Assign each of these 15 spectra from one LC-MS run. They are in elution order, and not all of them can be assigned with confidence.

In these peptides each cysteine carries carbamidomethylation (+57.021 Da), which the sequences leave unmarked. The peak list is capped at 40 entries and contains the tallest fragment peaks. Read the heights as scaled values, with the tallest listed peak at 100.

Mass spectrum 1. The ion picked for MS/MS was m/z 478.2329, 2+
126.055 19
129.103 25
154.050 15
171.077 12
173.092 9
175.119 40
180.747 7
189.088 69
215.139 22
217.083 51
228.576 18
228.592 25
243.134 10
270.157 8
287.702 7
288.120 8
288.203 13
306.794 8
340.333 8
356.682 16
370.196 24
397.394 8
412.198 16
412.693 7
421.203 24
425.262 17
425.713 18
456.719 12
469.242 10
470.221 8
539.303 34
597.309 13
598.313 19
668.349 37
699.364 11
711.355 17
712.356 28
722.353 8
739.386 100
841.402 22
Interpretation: SEAENHIR
Probability correct: 0.99
Peak identities: 175.12 y1, 288.20 y2, 425.26 y3, 539.30 y4, 270.16 y4++, 668.35 y5, 739.39 y6, 370.20 y6++, 217.08 b2, 288.12 b3, 722.35 y6-NH3, 425.71 y7-H2O++, 189.09 a2

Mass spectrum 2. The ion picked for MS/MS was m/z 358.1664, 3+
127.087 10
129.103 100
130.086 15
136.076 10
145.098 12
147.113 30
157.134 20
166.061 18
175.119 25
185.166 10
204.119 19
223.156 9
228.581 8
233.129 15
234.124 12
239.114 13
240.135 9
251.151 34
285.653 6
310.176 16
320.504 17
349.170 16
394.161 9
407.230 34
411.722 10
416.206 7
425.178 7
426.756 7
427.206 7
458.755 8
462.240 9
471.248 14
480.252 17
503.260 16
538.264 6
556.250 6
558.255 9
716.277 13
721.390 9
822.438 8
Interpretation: ALTACEHDR
Probability correct: 0.90
Peak identities: 175.12 y1, 427.21 y3, 556.25 y4, 716.28 y5, 394.16 y6++, 157.13 a2

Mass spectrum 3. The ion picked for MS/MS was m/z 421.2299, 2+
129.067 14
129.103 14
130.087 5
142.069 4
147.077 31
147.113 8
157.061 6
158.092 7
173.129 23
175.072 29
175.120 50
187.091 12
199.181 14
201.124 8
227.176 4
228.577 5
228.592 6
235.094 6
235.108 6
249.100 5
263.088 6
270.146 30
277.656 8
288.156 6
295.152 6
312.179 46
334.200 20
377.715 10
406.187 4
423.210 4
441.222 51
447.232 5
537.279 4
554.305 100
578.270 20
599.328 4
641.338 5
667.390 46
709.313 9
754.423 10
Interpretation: SSLLEHR
Probability correct: 0.99
Peak identities: 175.12 y1, 312.18 y2, 441.22 y3, 554.31 y4, 277.66 y4++, 667.39 y5, 334.20 y5++, 754.42 y6, 377.72 y6++, 175.07 b2, 288.16 b3, 158.09 y1-NH3, 295.15 y2-NH3, 423.21 y3-H2O, 537.28 y4-NH3, 157.06 b2-H2O, 270.15 b3-H2O, 147.08 a2, 173.13 int SL-CO, 199.18 int LL-CO, 201.12 int SL, 227.18 int LL

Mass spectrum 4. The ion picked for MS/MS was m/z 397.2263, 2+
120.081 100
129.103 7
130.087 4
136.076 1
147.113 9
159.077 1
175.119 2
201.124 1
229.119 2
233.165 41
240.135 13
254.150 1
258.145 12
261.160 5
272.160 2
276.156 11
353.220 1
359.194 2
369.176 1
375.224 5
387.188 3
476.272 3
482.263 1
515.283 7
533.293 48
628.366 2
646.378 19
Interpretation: FLGTVEK
Probability correct: 0.99
Peak identities: 147.11 y1, 276.16 y2, 375.22 y3, 476.27 y4, 533.29 y5, 646.38 y6, 261.16 b2, 129.10 y1-H2O, 130.09 y1-NH3, 258.15 y2-H2O, 515.28 y5-H2O, 628.37 y6-H2O, 233.17 a2, 159.08 int GT, 201.12 int TV, 229.12 int VE, 254.15 int LGT-H2O, 272.16 int LGT, 387.19 int GTVE, 120.08 immonium F

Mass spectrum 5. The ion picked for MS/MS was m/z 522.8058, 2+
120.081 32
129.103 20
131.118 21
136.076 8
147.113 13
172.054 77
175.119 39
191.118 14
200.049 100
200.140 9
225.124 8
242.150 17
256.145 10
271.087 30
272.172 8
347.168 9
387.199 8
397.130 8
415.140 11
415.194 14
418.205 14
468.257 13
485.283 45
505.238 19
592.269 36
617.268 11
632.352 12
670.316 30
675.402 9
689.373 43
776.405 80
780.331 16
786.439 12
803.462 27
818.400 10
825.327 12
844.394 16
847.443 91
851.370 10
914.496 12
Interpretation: LQQLQSSIK
Probability correct: 0.90
Peak identities: 147.11 y1, 675.40 y6, 803.46 y7, 242.15 b2, 129.10 y1-H2O, 786.44 y7-NH3, 914.50 y8-NH3, 225.12 b2-NH3

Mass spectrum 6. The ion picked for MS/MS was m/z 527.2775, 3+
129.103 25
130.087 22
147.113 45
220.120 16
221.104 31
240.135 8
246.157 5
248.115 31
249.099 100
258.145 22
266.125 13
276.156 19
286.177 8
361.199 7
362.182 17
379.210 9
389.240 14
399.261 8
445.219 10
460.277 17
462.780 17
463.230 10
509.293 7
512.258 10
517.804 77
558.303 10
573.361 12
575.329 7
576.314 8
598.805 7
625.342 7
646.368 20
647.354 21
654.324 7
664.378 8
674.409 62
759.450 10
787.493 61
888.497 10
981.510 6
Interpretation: AALQSQENLIHEAR
Probability correct: 0.90
Peak identities: 246.16 y2, 512.26 y4, 625.34 y5, 981.51 y8, 598.81 y10++, 654.32 y11-NH3++
Probable co-eluting peptide: QHITLALEK (2+, m/z 526.81): 147.11 y1, 266.13 b2, 276.16 y2, 379.21 b3, 389.24 y3, 460.28 y4, 573.36 y5, 664.38 b6, 674.41 y6, 787.49 y7

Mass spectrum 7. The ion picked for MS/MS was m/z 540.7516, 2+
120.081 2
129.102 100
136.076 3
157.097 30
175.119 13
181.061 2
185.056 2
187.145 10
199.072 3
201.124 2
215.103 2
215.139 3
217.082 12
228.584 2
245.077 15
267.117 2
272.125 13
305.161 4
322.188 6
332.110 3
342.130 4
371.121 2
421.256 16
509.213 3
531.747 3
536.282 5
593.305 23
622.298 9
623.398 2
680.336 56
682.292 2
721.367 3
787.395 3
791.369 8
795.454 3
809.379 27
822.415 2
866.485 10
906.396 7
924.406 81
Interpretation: GVDESGDVFR
Probability correct: 0.99
Peak identities: 175.12 y1, 322.19 y2, 421.26 y3, 536.28 y4, 593.31 y5, 680.34 y6, 809.38 y7, 924.41 y8, 157.10 b2, 272.13 b3, 305.16 y2-NH3, 791.37 y7-H2O, 129.10 a2, 531.75 precursor-H2O++, 199.07 int ES-H2O, 215.10 int VD, 217.08 int ES, 245.08 int DE, 332.11 int DES, 120.08 immonium F

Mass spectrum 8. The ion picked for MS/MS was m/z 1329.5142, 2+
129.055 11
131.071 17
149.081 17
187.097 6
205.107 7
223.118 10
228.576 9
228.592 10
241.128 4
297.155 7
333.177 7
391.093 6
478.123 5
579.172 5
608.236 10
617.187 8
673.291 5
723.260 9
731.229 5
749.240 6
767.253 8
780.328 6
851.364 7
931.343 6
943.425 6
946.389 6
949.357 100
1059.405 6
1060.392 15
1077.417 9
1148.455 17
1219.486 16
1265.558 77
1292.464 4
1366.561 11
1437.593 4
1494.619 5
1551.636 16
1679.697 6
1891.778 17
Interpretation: STSCDDTPDGAGGAFAAQPEDCDGEK
Probability correct: 0.99
Peak identities: 333.18 y3, 608.24 y5, 723.26 y6, 949.36 y8, 1077.42 y9, 1148.46 y10, 1219.49 y11, 1366.56 y12, 1437.59 y13, 1494.62 y14, 1551.64 y15, 1679.70 y17, 1891.78 y19, 946.39 y19++, 767.25 b7, 1292.46 b14, 931.34 y8-H2O, 1059.41 y9-H2O, 1060.39 y9-NH3, 749.24 b7-H2O, 297.16 int AQP, 391.09 int CDD, 478.12 int SCDD, 617.19 int PEDCD

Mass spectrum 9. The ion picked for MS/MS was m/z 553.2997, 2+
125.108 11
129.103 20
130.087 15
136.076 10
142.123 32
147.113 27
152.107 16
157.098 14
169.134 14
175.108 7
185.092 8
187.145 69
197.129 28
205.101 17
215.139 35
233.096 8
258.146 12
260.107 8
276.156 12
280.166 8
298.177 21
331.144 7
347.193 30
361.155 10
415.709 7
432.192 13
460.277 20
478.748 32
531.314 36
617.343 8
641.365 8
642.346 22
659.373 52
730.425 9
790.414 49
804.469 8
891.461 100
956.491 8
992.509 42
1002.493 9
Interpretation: LTTMQALAEK
Probability correct: 0.99
Peak identities: 147.11 y1, 276.16 y2, 347.19 y3, 460.28 y4, 531.31 y5, 659.37 y6, 790.41 y7, 891.46 y8, 992.51 y9, 215.14 b2, 129.10 y1-H2O, 130.09 y1-NH3, 258.15 y2-H2O, 641.37 y6-H2O, 642.35 y6-NH3, 197.13 b2-H2O, 298.18 b3-H2O, 187.15 a2, 205.10 int TM-CO, 233.10 int TM, 260.11 int MQ, 331.14 int MQA, 361.16 int TMQ, 432.19 int TMQA

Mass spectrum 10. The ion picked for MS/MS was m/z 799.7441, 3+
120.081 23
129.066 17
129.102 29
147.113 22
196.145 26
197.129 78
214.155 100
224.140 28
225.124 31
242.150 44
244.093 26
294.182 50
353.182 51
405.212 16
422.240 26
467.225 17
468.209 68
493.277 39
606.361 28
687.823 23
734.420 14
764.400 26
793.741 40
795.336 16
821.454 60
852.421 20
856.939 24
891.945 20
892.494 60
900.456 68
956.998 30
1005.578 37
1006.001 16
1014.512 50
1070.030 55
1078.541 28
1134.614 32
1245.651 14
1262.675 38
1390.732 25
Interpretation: QLQDLSGQHQQELASQLAQFK
Probability correct: 0.99
Peak identities: 147.11 y1, 294.18 y2, 422.24 y3, 493.28 y4, 606.36 y5, 734.42 y6, 821.45 y7, 892.49 y8, 1005.58 y9, 1134.61 y10, 1262.68 y11, 1390.73 y12, 764.40 y13++, 856.94 y15++, 900.46 y16++, 957.00 y17++, 1014.51 y18++, 1078.54 y19++, 242.15 b2, 129.10 y1-H2O, 405.21 y3-NH3, 1245.65 y11-NH3, 891.95 y16-NH3++, 1006.00 y18-NH3++, 1070.03 y19-NH3++, 224.14 b2-H2O, 225.12 b2-NH3, 353.18 b3-NH3, 467.23 b4-H2O, 468.21 b4-NH3, 852.42 b8-H2O, 687.82 b12-H2O++, 214.16 a2, 793.74 precursor-H2O+++, 244.09 int QD, 120.08 immonium F

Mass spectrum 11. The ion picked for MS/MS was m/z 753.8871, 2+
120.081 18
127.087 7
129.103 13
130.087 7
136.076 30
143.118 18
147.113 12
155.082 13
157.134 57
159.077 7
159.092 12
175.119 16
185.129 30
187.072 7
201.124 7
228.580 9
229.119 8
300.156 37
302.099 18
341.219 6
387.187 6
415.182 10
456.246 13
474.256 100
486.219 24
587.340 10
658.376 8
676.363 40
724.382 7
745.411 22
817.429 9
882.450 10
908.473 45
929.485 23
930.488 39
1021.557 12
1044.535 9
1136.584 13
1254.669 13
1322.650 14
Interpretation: ALDADIYSAIPTEK
Probability correct: 0.99
Peak identities: 147.11 y1, 474.26 y4, 587.34 y5, 658.38 y6, 745.41 y7, 908.47 y8, 1021.56 y9, 1136.58 y10, 1322.65 y12, 185.13 b2, 300.16 b3, 486.22 b5, 129.10 y1-H2O, 130.09 y1-NH3, 456.25 y4-H2O, 157.13 a2, 159.08 int SA, 187.07 int DA, 201.12 int LD-CO, 229.12 int LD, 302.10 int DAD, 415.18 int LDAD, 136.08 immonium Y

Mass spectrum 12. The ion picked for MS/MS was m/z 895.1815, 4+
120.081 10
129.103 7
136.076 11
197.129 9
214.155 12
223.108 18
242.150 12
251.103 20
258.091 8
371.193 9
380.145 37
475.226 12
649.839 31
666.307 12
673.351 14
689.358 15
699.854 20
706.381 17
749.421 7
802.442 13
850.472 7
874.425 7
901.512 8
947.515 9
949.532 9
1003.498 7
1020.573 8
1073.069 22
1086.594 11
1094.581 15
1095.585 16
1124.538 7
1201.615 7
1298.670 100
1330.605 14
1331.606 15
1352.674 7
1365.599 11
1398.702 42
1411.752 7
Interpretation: QLEMGGLSPAGDMSHVDAAAAAVPLSYQHPSVDQK
Probability correct: 0.60
Peak identities: 673.35 y6, 1398.70 y12, 699.85 y12++, 242.15 b2, 371.19 b3, 129.10 y1-H2O, 214.16 a2, 136.08 immonium Y

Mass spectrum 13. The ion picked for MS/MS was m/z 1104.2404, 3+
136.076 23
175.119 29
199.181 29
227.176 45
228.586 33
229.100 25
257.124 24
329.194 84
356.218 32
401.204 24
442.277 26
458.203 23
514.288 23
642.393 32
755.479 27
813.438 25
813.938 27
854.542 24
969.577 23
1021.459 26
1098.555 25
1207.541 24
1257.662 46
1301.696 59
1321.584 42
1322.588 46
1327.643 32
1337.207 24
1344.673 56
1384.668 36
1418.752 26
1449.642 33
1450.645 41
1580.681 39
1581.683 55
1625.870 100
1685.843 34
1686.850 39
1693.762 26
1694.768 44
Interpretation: QGAAFYAPGREPVPMLPASLCQDVLSLLPGR
Probability correct: 0.90
Peak identities: 175.12 y1, 329.19 y3, 442.28 y4, 642.39 y6, 755.48 y7, 854.54 y8, 969.58 y9, 1257.66 y11, 1625.87 y15, 813.44 y15++, 1301.70 y24++, 1337.21 y25++, 1418.75 y26++, 257.12 b3, 1344.67 b13, 1685.84 b16, 458.20 b5-NH3, 1327.64 b13-NH3, 1098.56 precursor-NH3+++, 199.18 int LL-CO, 227.18 int LL, 229.10 int PM, 136.08 immonium Y, 813.94 y15++ iso1, 1686.85 b16 iso1
Probable co-eluting peptide: LASEILMQNWDAAMEDLTR (2+, m/z 1104.03): 401.20 b4, 514.29 b5, 1021.46 y9, 1207.54 y10, 1321.58 y11, 1449.64 y12, 1580.68 y13, 1693.76 y14

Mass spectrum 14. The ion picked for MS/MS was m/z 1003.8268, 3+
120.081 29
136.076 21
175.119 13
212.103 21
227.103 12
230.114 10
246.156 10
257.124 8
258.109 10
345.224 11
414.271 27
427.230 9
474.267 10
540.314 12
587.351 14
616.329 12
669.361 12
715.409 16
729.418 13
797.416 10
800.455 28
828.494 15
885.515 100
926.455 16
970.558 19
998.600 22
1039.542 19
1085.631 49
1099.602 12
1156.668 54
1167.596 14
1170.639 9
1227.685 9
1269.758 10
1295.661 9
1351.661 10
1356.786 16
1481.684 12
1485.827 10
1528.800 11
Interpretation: ELPEPLFTDEFYPNFAEGIALSDPVAK
Probability correct: 0.90
Peak identities: 414.27 y4, 616.33 y6, 729.42 y7, 800.46 y8, 970.56 y10, 1099.60 y11, 1170.64 y12, 1528.80 y15, 1481.68 b12, 258.11 int AEG, 120.08 immonium F, 136.08 immonium Y
Probable co-eluting peptide: VAQQLEQELQQTQESLASLGLQLEVAR (3+, m/z 1003.87): 175.12 y1, 246.16 y2, 345.22 y3, 427.23 b4, 474.27 y4, 540.31 b5, 587.35 y5, 669.36 b6, 715.41 y6, 797.42 b7, 828.49 y7, 885.52 y8, 926.46 b8, 998.60 y9, 1039.54 b9, 1085.63 y10, 1156.67 y11, 1167.60 b10, 1269.76 y12, 1295.66 b11, 1356.79 y13, 1485.83 y14

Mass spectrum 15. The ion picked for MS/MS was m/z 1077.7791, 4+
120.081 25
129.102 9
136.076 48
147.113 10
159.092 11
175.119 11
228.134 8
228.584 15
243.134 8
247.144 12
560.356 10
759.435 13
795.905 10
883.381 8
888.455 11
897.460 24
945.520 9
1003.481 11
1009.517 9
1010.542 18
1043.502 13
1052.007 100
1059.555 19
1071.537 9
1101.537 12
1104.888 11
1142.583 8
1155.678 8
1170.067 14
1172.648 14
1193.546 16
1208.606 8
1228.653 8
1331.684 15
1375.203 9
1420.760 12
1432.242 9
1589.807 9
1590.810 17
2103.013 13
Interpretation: FGYSDALELTADYLSPLIHVPPGCSTELNHLGYQFVQR
Probability correct: 0.90
Peak identities: 175.12 y1, 897.46 y7, 1010.54 y8, 1003.48 y17++, 2103.01 y18, 1052.01 y18++, 1101.54 y19++, 1170.07 y20++, 1331.68 y23++, 1375.20 y24++, 1104.89 y29+++, 1142.58 y30+++, 883.38 b8, 1043.50 y18-NH3++, 228.13 int LN, 243.13 int LE, 247.14 int FV, 560.36 int PLIHV, 120.08 immonium F, 136.08 immonium Y

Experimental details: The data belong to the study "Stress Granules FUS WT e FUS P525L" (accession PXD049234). The specimen is from Homo sapiens. The study characterises the protein content of stress granules in a neural human cell model carrying wild-type FUS or the ALS-linked FUS P525L mutant. Stress granules induced by arsenite were immunoprecipitated through GFP-tagged G3BP1, with beads-only controls, in triplicate. The sample: material: stress granule immunoprecipitate; genotype: FUS P525L; treatment: anti-GFP pull-down (GFP-G3BP1); stress: sodium arsenite 0.5 mM. The proteins underwent trypsin digestion. MS instrument: Orbitrap Exploris 480 | fragmentation: HCD.